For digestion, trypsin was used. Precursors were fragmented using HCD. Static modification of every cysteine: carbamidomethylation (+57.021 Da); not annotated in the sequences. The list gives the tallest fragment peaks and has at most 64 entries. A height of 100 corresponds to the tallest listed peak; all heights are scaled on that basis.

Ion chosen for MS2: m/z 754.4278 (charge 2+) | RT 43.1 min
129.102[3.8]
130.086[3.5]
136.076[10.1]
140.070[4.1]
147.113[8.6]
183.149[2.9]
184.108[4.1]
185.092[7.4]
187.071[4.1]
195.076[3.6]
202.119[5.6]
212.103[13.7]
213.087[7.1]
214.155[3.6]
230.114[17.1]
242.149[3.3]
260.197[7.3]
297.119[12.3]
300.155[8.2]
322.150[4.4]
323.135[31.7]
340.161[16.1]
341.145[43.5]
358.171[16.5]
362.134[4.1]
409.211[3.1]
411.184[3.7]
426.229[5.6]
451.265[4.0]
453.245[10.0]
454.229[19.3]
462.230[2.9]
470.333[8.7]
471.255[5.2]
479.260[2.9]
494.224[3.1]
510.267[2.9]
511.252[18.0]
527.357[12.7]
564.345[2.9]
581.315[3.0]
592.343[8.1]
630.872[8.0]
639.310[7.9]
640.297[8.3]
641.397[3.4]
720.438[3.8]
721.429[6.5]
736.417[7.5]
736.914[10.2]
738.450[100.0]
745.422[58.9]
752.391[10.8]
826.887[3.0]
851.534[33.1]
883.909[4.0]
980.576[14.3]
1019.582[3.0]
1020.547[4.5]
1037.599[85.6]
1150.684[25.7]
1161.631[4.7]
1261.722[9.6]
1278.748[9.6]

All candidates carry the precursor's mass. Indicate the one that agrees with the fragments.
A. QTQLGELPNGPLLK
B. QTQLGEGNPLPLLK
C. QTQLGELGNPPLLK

Which one? A, QTQLGELPNGPLLK. Series b and y, matched ions: 14 for A, 11 for B and 12 for C.

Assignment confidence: 99%
Fragment annotation: y1-H2O = 129.102; y1-NH3 = 130.086; y1 = 147.113; int(GE) = 187.071; a2 = 202.119; b2-H2O = 212.103; b2-NH3 = 213.087; int(QL-CO) = 214.155; b2 = 230.114; int(QL) = 242.149; y2 = 260.197; int(LGE) = 300.155; b3-H2O = 340.161; b3-NH3 = 341.145; b3 = 358.171; b4-H2O = 453.245; b4-NH3 = 454.229; y4 = 470.333; b4 = 471.255; int(PNGPL) = 479.260; b5-H2O = 510.267; b5-NH3 = 511.252; y5 = 527.357; int(PNGPLL) = 592.343; y12-H2O++ = 630.872; b6-H2O = 639.310; b6-NH3 = 640.297; y6 = 641.397; y7-NH3 = 721.429; y7 = 738.450; precursor-H2O++ = 745.422; b7-H2O = 752.391; y8 = 851.534; y9 = 980.576; y10-H2O = 1019.582; y10 = 1037.599; y11 = 1150.684; y12-NH3 = 1261.722; y12 = 1278.748